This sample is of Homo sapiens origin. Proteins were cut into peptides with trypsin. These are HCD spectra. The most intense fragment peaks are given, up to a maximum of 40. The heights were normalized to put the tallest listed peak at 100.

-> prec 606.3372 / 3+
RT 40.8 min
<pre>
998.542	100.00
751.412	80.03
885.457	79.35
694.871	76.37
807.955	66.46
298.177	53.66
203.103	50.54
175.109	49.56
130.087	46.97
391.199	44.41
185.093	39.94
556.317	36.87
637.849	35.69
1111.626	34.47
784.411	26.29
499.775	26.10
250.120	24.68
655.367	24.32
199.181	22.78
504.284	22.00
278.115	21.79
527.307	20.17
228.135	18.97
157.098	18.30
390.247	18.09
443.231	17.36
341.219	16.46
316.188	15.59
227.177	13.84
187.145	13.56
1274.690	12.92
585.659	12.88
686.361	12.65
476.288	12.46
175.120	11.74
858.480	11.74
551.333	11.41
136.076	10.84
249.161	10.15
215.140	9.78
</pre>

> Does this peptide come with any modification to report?
None.

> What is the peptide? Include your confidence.
TTLLNYILTEQHSKR
Assignment confidence: 99%

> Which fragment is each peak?
998.542: y8
751.412: y12++
885.457: y7
694.871: y11++
807.955: y13++
298.177: b3-H2O
203.103: b2
175.109: a2
391.199: int(LNY)
185.093: b2-H2O
556.317: y9++
637.849: y10++
1111.626: y9
784.411: y6
499.775: y8++
250.120: int(NY-CO)
655.367: y5
199.181: int(LL-CO)
504.284: int(LLNY)
278.115: int(NY)
527.307: y4
228.135: int(LN)
390.247: y3
443.231: y7++
341.219: int(LLN)
316.188: b3
227.177: int(LL)
187.145: int(TL-CO)
1274.690: y10
686.361: y11-NH3++
175.120: y1
858.480: y14++
136.076: imm Y
215.140: int(TL)

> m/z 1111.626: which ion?
That peak, m/z 1111.626, is y9: the last 9 residues (ILTEQHSKR), charge 1+.

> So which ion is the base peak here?
That peak, m/z 998.542, is y8: the last 8 residues (LTEQHSKR), charge 1+.

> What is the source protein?
Zinc-regulated GTPase metalloprotein activator 1E (ZNG1E, Q5RIA9), residues 56 to 70 (shared; other genes: 4).

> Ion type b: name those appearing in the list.
b2 and b3.